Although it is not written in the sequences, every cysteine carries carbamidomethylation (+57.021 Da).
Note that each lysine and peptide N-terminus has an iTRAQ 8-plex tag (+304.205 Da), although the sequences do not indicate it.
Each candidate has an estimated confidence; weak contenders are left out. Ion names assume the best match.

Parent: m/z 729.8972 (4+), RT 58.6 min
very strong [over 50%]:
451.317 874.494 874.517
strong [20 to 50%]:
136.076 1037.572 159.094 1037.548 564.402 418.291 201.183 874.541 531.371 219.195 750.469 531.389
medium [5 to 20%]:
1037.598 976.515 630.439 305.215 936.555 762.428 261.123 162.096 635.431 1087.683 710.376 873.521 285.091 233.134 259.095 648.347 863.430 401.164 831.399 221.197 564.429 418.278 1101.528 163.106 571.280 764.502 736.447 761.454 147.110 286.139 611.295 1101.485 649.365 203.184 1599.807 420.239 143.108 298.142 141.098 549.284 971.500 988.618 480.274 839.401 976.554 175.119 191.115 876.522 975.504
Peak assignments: 451.317 y1, 874.517 b5, 136.076 Imm-Y, 1037.572 b6, 159.094 Imm-W, 564.402 y2, 418.291 b1, 750.469 y4, 531.389 b2, 630.439 b3, 936.555 y5, 635.431 y3, 401.164 int. DGLD, 286.139 int. AVD
Proposed sequence: LIVEDYPYAVDGLDIWDAIK (0.99)
Mass error: -6.3 ppm; Share of listed intensity explained: 38%; Cleavages seen: 10 of 19; Precursor neutral mass: 2915.560 Da; Stretches of unproven order: E4-D5, P7-I15

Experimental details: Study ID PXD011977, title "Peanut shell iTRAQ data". The specimen is from Arachis hypogaea. Recorded for this sample: run type: fraction series; material: shell; extract: high-pH reversed-phase peptide fraction; itraq channels: mixed treatment conditions. The digestion used trypsin. Instrument | TripleTOF 5600.